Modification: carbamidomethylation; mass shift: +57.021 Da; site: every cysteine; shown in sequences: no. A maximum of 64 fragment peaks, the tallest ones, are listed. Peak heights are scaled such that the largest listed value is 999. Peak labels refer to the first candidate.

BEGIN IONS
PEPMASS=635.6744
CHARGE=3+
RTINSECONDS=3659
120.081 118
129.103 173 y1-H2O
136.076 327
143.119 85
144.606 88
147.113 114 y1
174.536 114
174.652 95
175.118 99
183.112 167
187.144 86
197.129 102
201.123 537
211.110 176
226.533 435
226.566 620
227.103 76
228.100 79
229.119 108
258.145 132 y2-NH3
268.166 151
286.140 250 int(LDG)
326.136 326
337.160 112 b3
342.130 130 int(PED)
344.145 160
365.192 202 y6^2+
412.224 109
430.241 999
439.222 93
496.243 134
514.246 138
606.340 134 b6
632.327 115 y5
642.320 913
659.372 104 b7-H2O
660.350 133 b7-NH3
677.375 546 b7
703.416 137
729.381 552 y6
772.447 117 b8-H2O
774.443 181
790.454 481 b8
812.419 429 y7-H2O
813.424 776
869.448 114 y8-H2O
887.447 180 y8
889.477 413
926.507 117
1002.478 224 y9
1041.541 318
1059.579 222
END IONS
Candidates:
* QAHIGVALLDGTPEDLQK | confident, 99%
Modifications: none
Formula: C83H137N23O28
Intensity explained: 33%
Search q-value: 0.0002

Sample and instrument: The biological material was derived from Fomitopsis pinicola. Protein cleavage by trypsin. The peptides were measured on Orbitrap Exploris 480.